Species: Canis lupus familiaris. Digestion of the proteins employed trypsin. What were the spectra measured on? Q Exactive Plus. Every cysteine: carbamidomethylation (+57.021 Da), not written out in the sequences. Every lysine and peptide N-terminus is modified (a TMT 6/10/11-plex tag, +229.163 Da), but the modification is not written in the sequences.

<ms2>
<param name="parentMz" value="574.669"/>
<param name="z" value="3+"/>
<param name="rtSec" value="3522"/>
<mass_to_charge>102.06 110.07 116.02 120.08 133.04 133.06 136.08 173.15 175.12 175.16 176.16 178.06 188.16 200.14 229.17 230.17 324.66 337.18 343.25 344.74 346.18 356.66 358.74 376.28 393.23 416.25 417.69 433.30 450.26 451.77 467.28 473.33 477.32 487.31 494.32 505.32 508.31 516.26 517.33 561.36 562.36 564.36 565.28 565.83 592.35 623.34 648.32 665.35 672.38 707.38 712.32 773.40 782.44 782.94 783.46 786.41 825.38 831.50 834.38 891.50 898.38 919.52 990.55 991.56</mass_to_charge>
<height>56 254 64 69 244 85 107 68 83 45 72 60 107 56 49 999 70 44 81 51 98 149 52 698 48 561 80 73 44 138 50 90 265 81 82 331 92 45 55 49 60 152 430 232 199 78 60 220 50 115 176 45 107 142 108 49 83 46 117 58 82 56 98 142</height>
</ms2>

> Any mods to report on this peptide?
Yes, list deamidation on N6.

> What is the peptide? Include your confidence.
KEDALN[+0.9840]DTK, very strong

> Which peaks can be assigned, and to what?
230.17 whole tag, 376.28 y1, 416.25 b3²⁺, 477.32 y2, 565.83 b6²⁺, 665.35 b8-NH3²⁺, 592.35 y3, 451.77 b4²⁺, 707.38 y4, 508.31 b5²⁺, 623.34 b7²⁺, 891.50 y6, 102.06 immonium E, 358.74 b2²⁺, 831.50 b3

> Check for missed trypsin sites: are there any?
Missed cleavages: 1; C-terminal to K1.